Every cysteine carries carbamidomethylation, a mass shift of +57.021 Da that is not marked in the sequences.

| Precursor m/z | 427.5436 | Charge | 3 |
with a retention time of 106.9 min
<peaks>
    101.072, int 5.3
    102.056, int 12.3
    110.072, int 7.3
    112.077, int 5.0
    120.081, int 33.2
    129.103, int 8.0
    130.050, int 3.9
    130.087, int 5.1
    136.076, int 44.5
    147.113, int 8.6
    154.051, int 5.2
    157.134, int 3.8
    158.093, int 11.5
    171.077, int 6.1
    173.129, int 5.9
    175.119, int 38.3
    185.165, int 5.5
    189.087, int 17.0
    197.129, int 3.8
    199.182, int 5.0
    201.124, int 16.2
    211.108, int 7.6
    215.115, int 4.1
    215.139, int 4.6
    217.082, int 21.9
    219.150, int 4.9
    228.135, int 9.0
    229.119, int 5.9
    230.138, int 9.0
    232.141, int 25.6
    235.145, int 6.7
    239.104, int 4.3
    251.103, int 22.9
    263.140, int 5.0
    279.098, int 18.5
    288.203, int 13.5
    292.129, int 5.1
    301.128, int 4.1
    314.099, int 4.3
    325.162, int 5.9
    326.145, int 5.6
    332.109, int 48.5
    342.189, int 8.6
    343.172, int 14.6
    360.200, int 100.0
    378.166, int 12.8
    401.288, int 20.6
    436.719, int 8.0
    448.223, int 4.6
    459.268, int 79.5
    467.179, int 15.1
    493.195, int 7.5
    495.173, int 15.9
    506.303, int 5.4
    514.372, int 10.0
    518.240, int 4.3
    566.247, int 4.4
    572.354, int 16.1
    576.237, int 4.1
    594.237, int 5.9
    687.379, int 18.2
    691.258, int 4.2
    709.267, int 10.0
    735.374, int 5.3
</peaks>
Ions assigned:
  101.072 immonium Q
  102.056 immonium E
  136.076 immonium Y
  158.093 y1-NH3
  175.119 y1
  189.087 a2
  201.124 internal DI-CO
  215.115 y2-NH3
  217.082 b2
  228.135 internal VQ
  229.119 internal DI
  230.138 y4²⁺
  232.141 y2
  235.145 internal YV-CO
  251.103 internal DY-CO
  263.140 internal YV
  279.098 internal DY
  314.099 b3-H2O
  332.109 b3
  342.189 y3-H2O
  343.172 y3-NH3
  360.200 y3
  378.166 internal DYV
  459.268 y4
  467.179 a4
  493.195 internal DYVD
  495.173 b4
  566.247 a5
  572.354 y5
  576.237 b5-H2O
  594.237 b5
  687.379 y6
  691.258 b6-H2O
  709.267 b6
Interpretation: SEDYVDIVQGR
Chance of being right: 99%
Competing matches: none found
Calculated mass: 1279.6044 Da; Matched intensity: 75%; From protein: Procollagen-lysine,2-oxoglutarate 5-dioxygenase 1 (PLOD1, Q02809); Location: 431-441; Organism: Homo sapiens; Measured neutral mass: 1279.609 Da; Residues whose order the peaks leave open: S1-E2

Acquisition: Species of origin: Homo sapiens. Recorded for this sample: material: colorectal tissue, microdissected cells (FFPE); clinical group: adenoma. Digestion: trypsin. Ion dissociation was performed by HCD.